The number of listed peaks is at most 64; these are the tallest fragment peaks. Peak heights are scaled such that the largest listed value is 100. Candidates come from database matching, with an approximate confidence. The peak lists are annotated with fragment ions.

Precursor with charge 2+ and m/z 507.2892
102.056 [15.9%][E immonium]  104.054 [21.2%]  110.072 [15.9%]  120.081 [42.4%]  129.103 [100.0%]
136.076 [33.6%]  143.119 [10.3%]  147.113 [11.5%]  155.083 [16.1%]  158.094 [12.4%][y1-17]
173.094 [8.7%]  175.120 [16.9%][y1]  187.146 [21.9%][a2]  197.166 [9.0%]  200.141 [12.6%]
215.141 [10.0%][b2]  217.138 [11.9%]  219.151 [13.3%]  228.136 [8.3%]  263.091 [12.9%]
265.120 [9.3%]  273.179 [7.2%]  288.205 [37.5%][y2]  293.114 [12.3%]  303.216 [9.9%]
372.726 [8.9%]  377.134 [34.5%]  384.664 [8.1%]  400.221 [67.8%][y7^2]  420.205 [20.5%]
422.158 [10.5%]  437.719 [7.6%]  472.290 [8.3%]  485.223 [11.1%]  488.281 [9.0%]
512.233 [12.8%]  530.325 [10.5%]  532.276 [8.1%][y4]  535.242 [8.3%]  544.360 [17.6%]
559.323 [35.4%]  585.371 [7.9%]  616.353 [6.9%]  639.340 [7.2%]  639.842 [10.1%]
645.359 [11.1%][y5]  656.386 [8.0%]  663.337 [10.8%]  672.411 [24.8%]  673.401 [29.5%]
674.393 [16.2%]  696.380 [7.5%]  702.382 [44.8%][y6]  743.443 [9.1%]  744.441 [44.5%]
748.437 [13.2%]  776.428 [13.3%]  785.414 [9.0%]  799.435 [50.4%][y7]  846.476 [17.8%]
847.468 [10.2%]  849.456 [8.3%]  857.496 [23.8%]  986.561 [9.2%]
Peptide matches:
* LTPGLEDLR	0.99
Modifications: none
Elemental formula: C44H76N12O15
Calculated monoisotopic mass: 1012.5553 Da
Species: Acididesulfobacillus acetoxydans
Neutral mass: 1012.564 Da
Residues the ladder does not order: L1-T2, E6-D7

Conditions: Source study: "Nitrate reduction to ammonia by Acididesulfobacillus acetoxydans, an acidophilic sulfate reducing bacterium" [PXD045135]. This one is from Acididesulfobacillus acetoxydans. The sample: strain: DSM 29876; material: cells; medium: anoxic basal medium with glycerol and yeast extract; time: mid-exponential phase; treatment: sulfate as electron acceptor (20 mM sulfate). Cleavage enzyme: trypsin. The instrument in this experiment was Orbitrap Exploris 480; ions were fragmented by HCD.